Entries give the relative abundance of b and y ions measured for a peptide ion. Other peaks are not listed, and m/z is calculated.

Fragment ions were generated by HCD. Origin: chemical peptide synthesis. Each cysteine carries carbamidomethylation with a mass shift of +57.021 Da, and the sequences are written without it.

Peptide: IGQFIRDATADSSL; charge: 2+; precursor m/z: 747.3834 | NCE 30
132.102 29 y1
171.113 13 b2
219.134 100 y2
299.171 50 b3
306.166 19 y3
415.730 1 b7²⁺
421.193 7 y4
446.240 21 b4
451.248 4 b8²⁺
492.230 6 y5
501.772 14 b9²⁺
537.291 7 b10²⁺
559.324 7 b5
593.278 6 y6
594.804 52 b11²⁺
638.320 17 b12²⁺
664.315 8 y7
681.836 2 b13²⁺
715.425 16 b6
830.452 19 b7
901.489 38 b8
935.443 23 y9
1002.537 49 b9
1048.527 21 y10
1073.574 57 b10
1188.601 87 b11
1195.595 27 y11
1275.633 40 b12
1362.665 12 b13
1380.675 15 y13

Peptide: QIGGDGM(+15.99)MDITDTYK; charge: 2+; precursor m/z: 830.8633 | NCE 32
147.113 44 y1
242.150 40 b2
299.171 9 b3
310.176 54 y2
356.193 5 b4
411.224 60 y3
526.251 46 y4
567.246 6 y9²⁺
595.757 2 y10²⁺
627.298 100 y5
675.277 2 b7
710.292 6 y13²⁺
740.383 63 y6
766.834 5 y14²⁺
855.409 79 y7
986.450 75 y8
1034.428 3 b10
1133.485 15 y9
1190.507 39 y10
1305.534 10 y11
1362.555 10 y12
1419.577 61 y13

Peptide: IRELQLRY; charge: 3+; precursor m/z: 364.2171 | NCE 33
182.081 12 y1
200.121 4 b3²⁺
270.192 24 b2
338.182 16 y2
399.235 100 b3
451.266 52 y3
489.280 11 y7²⁺
512.319 18 b4
579.325 19 y4
640.378 5 b5
692.409 1 y5

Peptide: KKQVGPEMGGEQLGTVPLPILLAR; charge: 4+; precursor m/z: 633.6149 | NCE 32
129.102 16 b2²⁺
175.119 15 y1
246.156 4 y2
341.734 61 y6²⁺
359.240 11 y3
381.194 1 b11³⁺
384.224 2 b7²⁺
398.276 2 y7²⁺
423.880 2 b12³⁺
446.803 9 y8²⁺
449.744 2 b8²⁺
461.575 3 b13³⁺
472.324 29 y4
480.582 2 b14³⁺
484.324 3 b4
496.337 2 y9²⁺
506.766 3 b10²⁺
514.264 7 b15³⁺
571.287 11 b11²⁺
585.408 13 y5
635.316 46 b12²⁺
682.461 100 y6
691.858 16 b13²⁺
720.369 15 b14²⁺
767.441 3 b7
770.893 31 b15²⁺
795.545 5 y7
820.427 35 b16²⁺
868.954 3 b17²⁺
892.598 79 y8
925.496 8 b18²⁺